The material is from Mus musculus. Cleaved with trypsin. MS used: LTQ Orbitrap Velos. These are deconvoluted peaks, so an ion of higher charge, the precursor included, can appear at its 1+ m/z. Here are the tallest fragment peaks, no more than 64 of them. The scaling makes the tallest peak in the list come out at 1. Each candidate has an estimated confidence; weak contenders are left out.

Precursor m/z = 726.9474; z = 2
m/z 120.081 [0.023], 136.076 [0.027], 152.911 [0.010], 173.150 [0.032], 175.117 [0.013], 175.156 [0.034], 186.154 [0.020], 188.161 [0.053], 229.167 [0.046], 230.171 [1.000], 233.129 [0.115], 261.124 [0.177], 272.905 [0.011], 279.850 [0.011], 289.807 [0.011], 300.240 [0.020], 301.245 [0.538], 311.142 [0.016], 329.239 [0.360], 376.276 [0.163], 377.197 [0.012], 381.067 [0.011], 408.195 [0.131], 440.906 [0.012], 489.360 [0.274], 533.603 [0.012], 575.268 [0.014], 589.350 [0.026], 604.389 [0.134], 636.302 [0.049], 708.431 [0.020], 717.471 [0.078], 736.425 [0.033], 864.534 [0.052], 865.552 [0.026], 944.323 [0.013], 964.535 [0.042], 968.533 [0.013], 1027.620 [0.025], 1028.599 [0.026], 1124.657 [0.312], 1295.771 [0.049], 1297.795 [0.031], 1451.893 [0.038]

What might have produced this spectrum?
(+229.16)-VPYFIDLK(+229.16)
Confidence: very high, 99%
Runners-up: -

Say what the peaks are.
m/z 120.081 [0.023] [Imm-F], 136.076 [0.027] [Imm-Y], 152.911 [0.010] [none], 173.150 [0.032] [none], 175.117 [0.013] [none], 175.156 [0.034] [none], 186.154 [0.020] [none], 188.161 [0.053] [none], 229.167 [0.046] [none], 230.171 [1.000] [whole tag], 233.129 [0.115] [int PY-CO], 261.124 [0.177] [int PY], 272.905 [0.011] [none], 279.850 [0.011] [none], 289.807 [0.011] [none], 300.240 [0.020] [none], 301.245 [0.538] [a1], 311.142 [0.016] [int YF], 329.239 [0.360] [b1], 376.276 [0.163] [y1], 377.197 [0.012] [none], 381.067 [0.011] [none], 408.195 [0.131] [int PYF], 440.906 [0.012] [none], 489.360 [0.274] [y2], 533.603 [0.012] [none], 575.268 [0.014] [none], 589.350 [0.026] [b3], 604.389 [0.134] [y3], 636.302 [0.049] [int PYFID], 708.431 [0.020] [a4], 717.471 [0.078] [y4], 736.425 [0.033] [b4], 864.534 [0.052] [y5], 865.552 [0.026] [none], 944.323 [0.013] [none], 964.535 [0.042] [b6], 968.533 [0.013] [none], 1027.620 [0.025] [none], 1028.599 [0.026] [none], 1124.657 [0.312] [y7], 1295.771 [0.049] [none], 1297.795 [0.031] [none], 1451.893 [0.038] [none]